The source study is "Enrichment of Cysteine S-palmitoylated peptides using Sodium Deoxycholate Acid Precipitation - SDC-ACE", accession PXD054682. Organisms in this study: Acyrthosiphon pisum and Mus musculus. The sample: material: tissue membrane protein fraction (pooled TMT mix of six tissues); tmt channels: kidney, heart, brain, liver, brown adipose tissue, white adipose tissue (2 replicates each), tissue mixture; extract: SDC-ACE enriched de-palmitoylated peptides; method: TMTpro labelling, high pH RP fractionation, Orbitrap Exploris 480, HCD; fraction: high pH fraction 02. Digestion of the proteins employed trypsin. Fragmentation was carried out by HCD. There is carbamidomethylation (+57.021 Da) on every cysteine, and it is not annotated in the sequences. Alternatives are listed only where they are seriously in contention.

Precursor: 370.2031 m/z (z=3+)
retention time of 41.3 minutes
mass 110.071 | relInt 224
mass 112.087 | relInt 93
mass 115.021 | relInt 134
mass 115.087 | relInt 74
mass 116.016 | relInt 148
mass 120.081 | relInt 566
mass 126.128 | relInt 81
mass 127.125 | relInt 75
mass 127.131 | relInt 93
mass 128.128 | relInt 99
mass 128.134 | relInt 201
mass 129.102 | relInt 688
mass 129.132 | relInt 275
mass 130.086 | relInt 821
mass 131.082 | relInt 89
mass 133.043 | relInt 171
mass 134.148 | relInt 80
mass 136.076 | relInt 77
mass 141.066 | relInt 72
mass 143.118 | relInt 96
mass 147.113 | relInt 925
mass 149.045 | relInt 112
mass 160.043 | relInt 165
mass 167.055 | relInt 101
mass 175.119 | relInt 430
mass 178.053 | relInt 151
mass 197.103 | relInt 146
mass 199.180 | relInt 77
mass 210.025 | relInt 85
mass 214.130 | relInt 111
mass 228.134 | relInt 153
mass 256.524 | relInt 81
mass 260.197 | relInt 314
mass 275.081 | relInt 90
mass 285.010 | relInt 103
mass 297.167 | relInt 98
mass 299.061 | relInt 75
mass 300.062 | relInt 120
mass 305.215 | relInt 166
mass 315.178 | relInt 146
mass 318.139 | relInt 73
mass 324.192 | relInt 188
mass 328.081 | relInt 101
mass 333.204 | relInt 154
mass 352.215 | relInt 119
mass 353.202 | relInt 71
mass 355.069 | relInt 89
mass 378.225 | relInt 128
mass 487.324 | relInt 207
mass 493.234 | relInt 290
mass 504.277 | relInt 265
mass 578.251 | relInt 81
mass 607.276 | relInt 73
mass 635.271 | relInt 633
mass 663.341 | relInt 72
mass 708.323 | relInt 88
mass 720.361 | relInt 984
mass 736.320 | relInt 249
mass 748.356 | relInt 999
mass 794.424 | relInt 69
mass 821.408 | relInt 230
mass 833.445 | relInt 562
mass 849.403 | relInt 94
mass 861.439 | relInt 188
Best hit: TGRFCGGLIK [99%]
PTMs: only the fixed ones
Calculated monoisotopic mass: 1107.5859 Da
Precursor error: +1.4 ppm
Share of listed intensity explained: 39%
Protein match: Electrogenic sodium bicarbonate cotransporter 1 (Slc4a4, O88343)
Observed mass: 1107.587 Da
Residues whose order the peaks leave open: G2-R3, F4-C5
What each peak is:
immonium R-NH3 112.09
immonium F 120.08
y1-H2O 129.10
y1-NH3 130.09
a2 131.08
immonium C(cam) 133.04
b2-H2O 141.07
y1 147.11
int GGL 228.13
y2 260.20
int CGG 275.08
b3-H2O 297.17
b3 315.18
y5 487.32
y9(2+) 504.28
a7 708.32
b7 736.32
y7 794.42
a8 821.41
b8 849.40